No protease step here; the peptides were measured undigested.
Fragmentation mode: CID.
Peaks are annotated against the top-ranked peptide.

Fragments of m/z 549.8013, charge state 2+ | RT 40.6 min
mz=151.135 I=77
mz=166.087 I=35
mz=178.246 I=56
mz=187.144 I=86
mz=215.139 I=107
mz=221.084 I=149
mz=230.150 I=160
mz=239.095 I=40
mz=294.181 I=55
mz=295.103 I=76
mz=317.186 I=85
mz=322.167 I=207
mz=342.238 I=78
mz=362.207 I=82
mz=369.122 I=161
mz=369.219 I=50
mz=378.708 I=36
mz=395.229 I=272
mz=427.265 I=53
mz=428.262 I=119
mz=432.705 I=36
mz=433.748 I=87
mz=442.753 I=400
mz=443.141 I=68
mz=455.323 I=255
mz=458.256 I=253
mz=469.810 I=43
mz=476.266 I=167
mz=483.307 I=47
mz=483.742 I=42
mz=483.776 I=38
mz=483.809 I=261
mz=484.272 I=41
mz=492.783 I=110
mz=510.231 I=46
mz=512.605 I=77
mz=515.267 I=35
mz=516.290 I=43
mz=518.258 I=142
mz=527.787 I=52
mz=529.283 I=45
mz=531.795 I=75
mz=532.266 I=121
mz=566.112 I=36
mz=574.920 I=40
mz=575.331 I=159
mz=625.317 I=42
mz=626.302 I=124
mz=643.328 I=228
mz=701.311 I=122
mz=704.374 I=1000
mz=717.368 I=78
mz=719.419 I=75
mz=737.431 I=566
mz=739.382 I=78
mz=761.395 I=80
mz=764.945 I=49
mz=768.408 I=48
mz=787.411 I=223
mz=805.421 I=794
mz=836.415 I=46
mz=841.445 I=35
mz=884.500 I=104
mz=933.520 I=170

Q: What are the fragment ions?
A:
m/z 166.09: y1
m/z 294.18: y2
m/z 395.23: y3
m/z 428.26: b4
m/z 458.26: b8-H2O++
m/z 575.33: b5
m/z 704.37: b6
m/z 787.41: b7-H2O
m/z 805.42: b7
m/z 841.45: y7
m/z 933.52: b8

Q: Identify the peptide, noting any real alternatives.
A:
- TRGIFETKF: very high, 99%

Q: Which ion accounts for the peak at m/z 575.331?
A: m/z 575.331 is labelled b5, which refers to the first 5 residues (TRGIF), charge 1+.

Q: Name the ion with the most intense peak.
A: mz=704.374; ion=b6; description=the first 6 residues (TRGIFE), charge 1+

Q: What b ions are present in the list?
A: b4, b5, b6, b7 and b8.